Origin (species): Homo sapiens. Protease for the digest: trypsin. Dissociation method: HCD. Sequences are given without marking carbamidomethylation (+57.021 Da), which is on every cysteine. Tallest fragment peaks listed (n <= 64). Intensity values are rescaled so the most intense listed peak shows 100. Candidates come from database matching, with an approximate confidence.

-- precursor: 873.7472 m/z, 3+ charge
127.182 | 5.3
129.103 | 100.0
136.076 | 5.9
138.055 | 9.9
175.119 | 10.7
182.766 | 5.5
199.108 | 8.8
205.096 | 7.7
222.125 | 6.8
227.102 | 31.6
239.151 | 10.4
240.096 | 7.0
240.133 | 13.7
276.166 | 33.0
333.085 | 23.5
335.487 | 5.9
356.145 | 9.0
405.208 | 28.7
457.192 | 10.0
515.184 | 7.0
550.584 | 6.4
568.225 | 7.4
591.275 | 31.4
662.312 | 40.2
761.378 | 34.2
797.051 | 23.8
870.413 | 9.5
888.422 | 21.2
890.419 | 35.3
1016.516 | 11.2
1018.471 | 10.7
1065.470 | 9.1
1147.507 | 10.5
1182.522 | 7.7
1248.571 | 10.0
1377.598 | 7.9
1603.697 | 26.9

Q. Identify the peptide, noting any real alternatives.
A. KQVCGDSIKPEETEQEVAADETR
Conf.: almost certain
Lower-ranked matches: none found

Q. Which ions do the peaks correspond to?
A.
mz,ion
175.119,y1+
276.166,y2+
405.208,y3+
591.275,y5+
662.312,y6+
761.378,y7+
890.419,y8+
1018.471,y9+
1147.507,y10+
1248.571,y11+
1377.598,y12+
1603.697,y14+
888.422,b8+
1016.516,b9+
239.151,b2-H2O+
240.133,b2-NH3+
870.413,b8-H2O+
199.108,internal PE-CO
227.102,internal PE
333.085,internal CGD
356.145,internal PEE
457.192,internal PEET

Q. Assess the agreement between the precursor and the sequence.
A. From the calculated m/z, 873.7449, an error of +2.6 ppm follows.

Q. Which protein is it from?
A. Target of EGR1 protein 1 (TOE1, Q96GM8), residues 368 to 390.

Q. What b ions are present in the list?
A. b8 and b9.

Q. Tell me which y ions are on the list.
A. y1, y2, y3, y5, y6, y7, y8, y9, y10, y11, y12 and y14.